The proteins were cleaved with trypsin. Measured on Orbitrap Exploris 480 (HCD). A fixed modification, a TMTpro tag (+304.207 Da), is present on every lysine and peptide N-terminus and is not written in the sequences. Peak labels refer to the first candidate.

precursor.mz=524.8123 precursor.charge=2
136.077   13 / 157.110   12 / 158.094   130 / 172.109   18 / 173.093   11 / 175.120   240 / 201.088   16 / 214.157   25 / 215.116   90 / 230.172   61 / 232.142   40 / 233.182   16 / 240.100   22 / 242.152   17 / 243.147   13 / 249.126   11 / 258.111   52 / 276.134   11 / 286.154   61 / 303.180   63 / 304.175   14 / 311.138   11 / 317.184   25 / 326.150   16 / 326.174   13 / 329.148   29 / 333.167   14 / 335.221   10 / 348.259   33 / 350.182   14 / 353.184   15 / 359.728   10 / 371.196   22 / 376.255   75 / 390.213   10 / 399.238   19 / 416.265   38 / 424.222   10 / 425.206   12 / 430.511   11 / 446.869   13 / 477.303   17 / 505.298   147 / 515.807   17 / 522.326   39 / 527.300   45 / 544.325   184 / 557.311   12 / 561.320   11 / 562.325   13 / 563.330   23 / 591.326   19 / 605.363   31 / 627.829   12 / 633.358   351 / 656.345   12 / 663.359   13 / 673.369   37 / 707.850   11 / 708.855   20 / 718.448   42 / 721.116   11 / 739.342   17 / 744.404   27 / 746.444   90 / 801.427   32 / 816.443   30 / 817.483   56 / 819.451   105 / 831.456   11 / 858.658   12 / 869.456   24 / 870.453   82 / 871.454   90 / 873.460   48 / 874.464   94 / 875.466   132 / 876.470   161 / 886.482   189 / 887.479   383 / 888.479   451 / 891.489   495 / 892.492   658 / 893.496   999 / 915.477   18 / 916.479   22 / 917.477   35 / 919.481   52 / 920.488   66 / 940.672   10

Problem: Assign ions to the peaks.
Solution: y1 +R 175.120, y2 +G 232.142, y3 +A 303.180, y4 +I 416.265, y5 +Q 544.325, y6 +E 673.369, b1 +A 376.255, b2 +E 505.298, b3 +Q 633.358, b4 +I 746.444, b5 +A 817.483, y1-H2O 157.110, y1-NH3 158.094, y2-NH3 215.116, y3-NH3 286.154, y4-NH3 399.238, y5-NH3 527.300, y6-NH3 656.345, a1 348.259, a2 477.303, a3 605.363, a4 718.448, precursor-H2O^2 515.807, internal-IAG 242.152, internal-EQI-H2O 353.184, internal-EQI 371.196

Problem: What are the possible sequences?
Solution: AEQIAGR, 99%

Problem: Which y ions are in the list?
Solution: y1, y2, y3, y4, y5 and y6.

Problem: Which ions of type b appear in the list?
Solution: b1, b2, b3, b4 and b5.